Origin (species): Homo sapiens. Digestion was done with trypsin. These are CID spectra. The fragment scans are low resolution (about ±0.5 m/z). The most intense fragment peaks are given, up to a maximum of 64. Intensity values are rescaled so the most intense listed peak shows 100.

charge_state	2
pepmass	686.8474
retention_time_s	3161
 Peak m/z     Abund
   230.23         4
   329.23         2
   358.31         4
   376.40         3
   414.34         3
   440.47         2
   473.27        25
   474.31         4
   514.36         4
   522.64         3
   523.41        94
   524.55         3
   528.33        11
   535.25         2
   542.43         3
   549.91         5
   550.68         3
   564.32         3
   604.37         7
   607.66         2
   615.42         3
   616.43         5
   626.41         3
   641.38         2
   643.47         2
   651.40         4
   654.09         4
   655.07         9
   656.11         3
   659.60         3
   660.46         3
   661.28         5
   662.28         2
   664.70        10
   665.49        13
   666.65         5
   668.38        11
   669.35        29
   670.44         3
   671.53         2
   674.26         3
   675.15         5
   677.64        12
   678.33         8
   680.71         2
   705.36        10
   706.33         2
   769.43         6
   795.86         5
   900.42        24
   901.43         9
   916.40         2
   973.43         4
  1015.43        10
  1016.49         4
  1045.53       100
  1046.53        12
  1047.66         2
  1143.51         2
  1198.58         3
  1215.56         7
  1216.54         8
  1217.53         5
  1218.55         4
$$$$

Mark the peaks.
358.31 = b1, 473.27 = b2, 474.31 = b2 13C, 514.36 = y6, 604.37 = b3, 651.40 = y8-NH3, 668.38 = y8, 677.64 = p-H2O 2+, 705.36 = b4, 706.33 = b4 13C, 769.43 = y9, 900.42 = y10, 901.43 = y10 13C, 916.40 = b7, 973.43 = b8, 1015.43 = y11, 1016.49 = y11 13C, 1198.58 = b11

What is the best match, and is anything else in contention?
[TMT6plex]-QDMTPGGGPGAR, 0.99

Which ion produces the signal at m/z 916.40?
The signal at m/z 916.40 is annotated b7: the first 7 residues (QDMTPGG), charge 1+.

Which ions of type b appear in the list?
b1, b2, b3, b4, b7, b8 and b11.

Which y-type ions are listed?
y6, y8, y9, y10 and y11.

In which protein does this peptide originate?
Low-density lipoprotein receptor-related protein 10 (LRP10, Q7Z4F1), residues 534 to 545.